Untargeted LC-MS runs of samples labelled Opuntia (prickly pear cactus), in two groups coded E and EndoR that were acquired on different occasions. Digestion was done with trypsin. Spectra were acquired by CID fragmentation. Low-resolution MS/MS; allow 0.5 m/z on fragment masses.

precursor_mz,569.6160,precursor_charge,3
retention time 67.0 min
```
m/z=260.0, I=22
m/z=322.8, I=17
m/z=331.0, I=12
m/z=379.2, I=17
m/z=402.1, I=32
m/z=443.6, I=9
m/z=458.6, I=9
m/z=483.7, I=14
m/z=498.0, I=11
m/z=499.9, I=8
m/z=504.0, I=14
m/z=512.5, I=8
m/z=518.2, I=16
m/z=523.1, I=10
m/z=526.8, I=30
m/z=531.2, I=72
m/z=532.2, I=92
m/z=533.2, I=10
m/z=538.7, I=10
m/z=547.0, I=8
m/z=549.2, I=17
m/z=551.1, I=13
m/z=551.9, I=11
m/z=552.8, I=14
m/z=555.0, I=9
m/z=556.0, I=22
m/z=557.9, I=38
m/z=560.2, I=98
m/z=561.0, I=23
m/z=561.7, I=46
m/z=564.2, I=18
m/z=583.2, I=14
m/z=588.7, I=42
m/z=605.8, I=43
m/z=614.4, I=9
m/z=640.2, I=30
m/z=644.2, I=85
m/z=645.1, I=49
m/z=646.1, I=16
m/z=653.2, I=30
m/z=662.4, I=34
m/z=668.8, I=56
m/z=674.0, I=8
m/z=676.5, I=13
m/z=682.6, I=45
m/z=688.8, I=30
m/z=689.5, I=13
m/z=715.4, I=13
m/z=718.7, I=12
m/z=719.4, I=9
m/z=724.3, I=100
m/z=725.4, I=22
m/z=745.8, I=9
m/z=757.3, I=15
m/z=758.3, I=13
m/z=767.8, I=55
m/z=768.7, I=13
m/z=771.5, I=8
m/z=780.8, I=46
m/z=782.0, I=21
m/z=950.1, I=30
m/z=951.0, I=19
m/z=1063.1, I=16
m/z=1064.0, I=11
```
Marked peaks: y2+ +LK at 260.0 | y3+ +A at 331.0 | y4+ +A at 402.1 | y5+ +E at 531.2 | y6+ +L at 644.2 | y6++ at 322.8 | y7+ +I at 757.3 | y7++ at 379.2 | y8++ +E at 443.6 | y14++ at 767.8 | b5+ at 504.0 | b9+ at 950.1 | b10++ +I at 532.2 | b11++ +L at 588.7 | b12++ +E at 653.2 | b13++ +A at 688.8 | b14++ +A at 724.3 | b15++ +L at 780.8 | b10-H2O++ at 523.1 | b14-H2O++ at 715.4 | b9+ 13C at 951.0
Peptide call: ATDSESTEEILEAALK
Posterior probability: 99%
Other possibilities: none close
Modifications: none
Formula: C71H119N17O31
Calculated mass: 1705.8258 Da
Share of listed intensity explained: 46%
Backbone bonds with an ion: 10 of 15
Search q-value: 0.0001
Observed mass: 1705.826 Da
Order not shown by the fragments: A1-T2, D3-E5, S6-E8